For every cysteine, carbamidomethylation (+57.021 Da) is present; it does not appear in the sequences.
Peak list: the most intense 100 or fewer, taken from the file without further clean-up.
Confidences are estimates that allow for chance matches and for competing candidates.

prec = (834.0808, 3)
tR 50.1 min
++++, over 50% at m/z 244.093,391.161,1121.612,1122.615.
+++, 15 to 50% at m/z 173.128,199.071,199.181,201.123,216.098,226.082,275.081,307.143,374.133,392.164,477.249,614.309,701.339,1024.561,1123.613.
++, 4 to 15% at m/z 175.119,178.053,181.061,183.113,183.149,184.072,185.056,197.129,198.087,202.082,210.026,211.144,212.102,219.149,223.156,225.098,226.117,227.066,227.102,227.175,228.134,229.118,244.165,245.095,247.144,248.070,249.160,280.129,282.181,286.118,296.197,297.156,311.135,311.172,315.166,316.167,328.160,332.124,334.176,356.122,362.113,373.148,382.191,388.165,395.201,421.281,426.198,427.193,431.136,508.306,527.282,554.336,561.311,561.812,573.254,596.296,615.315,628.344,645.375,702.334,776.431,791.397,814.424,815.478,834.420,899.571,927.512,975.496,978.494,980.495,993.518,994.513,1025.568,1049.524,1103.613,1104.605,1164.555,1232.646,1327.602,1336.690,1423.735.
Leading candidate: NEFVSLINCSSQPPLISHGICK, probability 99%
Modifications: only the fixed ones; Calculated mass: 2499.2250 Da; Precursor error: -1.8 ppm; Backbone bonds with an ion: 11 of 21; Measured neutral mass: 2499.221 Da
Fragment annotation: 173.128 -> SL-CO internal; 183.113 -> SL-H2O internal; 183.149 -> PL-CO internal; 199.181 -> LI-CO internal; 201.123 -> SL internal; 211.144 -> PL internal; 216.098 -> a2; 219.149 -> FV-CO internal; 225.098 -> SH internal; 226.082 -> b2-H2O; 226.117 -> QP internal; 227.066 -> b2-NH3; 227.175 -> LI internal; 228.134 -> IN internal; 244.093 -> b2; 245.095 -> b2 13C; 247.144 -> FV internal; 248.070 -> CS internal; 275.081 -> NC internal; 307.143 -> y2; 316.167 -> FVS-H2O internal; 334.176 -> FVS internal; 362.113 -> NCS internal; 373.148 -> b3-H2O; 374.133 -> b3-NH3; 388.165 -> INC internal; 391.161 -> b3; 392.164 -> b3 13C; 395.201 -> ISHG internal; 421.281 -> PPLI internal; 477.249 -> y4; 561.311 -> y10^2+; 561.812 -> y10^2+ 13C; 614.309 -> y5; 615.315 -> y5 13C; 645.375 -> PPLISH internal; 701.339 -> y6; 814.424 -> y7; 927.512 -> y8; 1024.561 -> y9; 1025.568 -> y9 13C; 1121.612 -> y10; 1122.615 -> y10 13C; 1123.613 -> y10 13C2; 1232.646 -> y11-NH3; 1423.735 -> y13

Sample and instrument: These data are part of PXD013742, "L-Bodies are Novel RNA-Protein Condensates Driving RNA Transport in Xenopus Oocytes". The sample material stems from Xenopus laevis. The sample: material: oocyte lysate, cross-linked, size-exclusion void-volume fractions; time: stage II oocyte. Protease used: trypsin. Instrument = Q Exactive.